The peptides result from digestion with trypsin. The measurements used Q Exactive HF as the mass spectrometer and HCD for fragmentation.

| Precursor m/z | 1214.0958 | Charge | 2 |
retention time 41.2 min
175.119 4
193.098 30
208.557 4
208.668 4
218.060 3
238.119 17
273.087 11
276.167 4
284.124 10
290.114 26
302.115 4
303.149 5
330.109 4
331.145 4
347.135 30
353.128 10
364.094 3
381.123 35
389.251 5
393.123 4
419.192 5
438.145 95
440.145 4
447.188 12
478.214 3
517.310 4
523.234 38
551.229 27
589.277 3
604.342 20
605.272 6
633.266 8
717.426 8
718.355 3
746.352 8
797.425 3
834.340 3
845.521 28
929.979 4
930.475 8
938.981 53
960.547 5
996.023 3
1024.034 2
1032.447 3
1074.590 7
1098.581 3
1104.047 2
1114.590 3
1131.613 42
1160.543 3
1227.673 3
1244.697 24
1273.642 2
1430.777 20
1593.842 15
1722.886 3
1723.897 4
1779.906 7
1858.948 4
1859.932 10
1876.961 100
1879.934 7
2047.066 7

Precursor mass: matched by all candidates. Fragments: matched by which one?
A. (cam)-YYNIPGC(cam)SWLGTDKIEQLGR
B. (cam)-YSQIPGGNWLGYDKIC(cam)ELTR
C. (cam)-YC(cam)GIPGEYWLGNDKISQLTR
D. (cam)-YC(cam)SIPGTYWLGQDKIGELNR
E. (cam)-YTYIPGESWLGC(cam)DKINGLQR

C, which is (cam)-YC(cam)GIPGEYWLGNDKISQLTR. Matches (b and y ions) = 2 for A, 4 for B, 25 for C, 5 for D and 2 for E.

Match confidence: 90%
Ion assignments: y1 = 175.119, a1 = 193.098, internal C(cam)G = 218.060, y2 = 276.167, internal PGE = 284.124, internal C(cam)GI = 331.145, a2 = 353.128, b2 = 381.123, y3 = 389.251, b3 = 438.145, internal PGEY = 447.188, y4 = 517.310, a4 = 523.234, b4 = 551.229, y5 = 604.342, internal PGEYW = 633.266, y6 = 717.426, internal PGEYWL = 746.352, y13^2 = 797.425, b7 = 834.340, y7 = 845.521, y16-H2O^2 = 929.979, y16-NH3^2 = 930.475, y16^2 = 938.981, y8 = 960.547, y18^2 = 1024.034, y9 = 1074.590, y19^2 = 1104.047, y10-NH3 = 1114.590, y10 = 1131.613, y11-NH3 = 1227.673, y11 = 1244.697, y12 = 1430.777, y13 = 1593.842, y14 = 1722.886, y14 iso1 = 1723.897, y15 = 1779.906, y16-H2O = 1858.948, y16-NH3 = 1859.932, y16 = 1876.961, y18 = 2047.066